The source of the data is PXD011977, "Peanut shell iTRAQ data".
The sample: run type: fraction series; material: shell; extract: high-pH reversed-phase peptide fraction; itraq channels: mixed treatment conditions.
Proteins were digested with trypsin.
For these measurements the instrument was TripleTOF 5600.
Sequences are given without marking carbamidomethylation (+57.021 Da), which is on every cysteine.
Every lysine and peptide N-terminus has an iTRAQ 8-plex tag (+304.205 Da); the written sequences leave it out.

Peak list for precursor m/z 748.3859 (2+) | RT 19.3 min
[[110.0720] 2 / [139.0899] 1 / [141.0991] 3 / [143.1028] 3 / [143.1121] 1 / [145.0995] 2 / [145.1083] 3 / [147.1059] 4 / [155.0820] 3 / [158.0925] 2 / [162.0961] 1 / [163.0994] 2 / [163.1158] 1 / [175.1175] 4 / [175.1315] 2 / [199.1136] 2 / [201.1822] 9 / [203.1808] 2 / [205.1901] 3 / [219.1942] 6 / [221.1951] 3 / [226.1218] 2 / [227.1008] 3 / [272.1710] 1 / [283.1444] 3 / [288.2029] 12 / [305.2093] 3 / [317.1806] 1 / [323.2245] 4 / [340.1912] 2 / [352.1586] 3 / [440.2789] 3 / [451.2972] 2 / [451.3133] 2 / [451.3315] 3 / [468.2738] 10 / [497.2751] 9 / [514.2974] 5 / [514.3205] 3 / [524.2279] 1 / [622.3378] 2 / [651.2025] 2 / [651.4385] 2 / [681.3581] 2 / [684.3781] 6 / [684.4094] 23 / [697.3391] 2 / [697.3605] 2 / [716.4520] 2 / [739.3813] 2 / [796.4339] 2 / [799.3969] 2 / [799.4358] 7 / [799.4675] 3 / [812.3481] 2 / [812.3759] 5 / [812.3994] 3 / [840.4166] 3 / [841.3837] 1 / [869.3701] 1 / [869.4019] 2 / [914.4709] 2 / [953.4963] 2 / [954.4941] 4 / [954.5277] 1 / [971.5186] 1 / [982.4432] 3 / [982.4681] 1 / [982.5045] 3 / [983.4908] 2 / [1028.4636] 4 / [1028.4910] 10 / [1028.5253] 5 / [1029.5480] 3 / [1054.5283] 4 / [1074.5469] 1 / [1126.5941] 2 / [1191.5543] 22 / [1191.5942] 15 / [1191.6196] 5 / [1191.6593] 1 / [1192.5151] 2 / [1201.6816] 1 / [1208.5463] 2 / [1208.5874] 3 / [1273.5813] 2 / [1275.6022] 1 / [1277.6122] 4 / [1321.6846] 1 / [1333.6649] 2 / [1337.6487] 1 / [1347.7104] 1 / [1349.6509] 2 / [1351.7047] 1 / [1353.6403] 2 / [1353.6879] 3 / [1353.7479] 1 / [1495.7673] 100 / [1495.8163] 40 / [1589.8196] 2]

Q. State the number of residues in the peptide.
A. Residues: 11.

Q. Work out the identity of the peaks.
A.
  175.1175 y1 +R
  288.2029 y2 +L
  514.2974 y4 +PE
  684.4094 y6 +GL
  799.4358 y7 +D
  914.4709 y8 +D
  1028.4910 y10 +GG
  468.2738 b1 +Y
  697.3391 b4 +GGD
  812.3759 b5 +D
  869.4019 b6 +G
  982.4681 b7 +L
  1208.5874 b9 +PE
  158.0925 y1-NH3
  497.2751 y4-NH3
  440.2789 a1
  739.3813 p-H2O 2+
  1495.7673 p

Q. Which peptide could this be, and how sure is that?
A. YGGDDGLPELR [99%]

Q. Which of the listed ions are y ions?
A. y1, y2, y4, y6, y7, y8 and y10.

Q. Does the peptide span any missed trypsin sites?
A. None.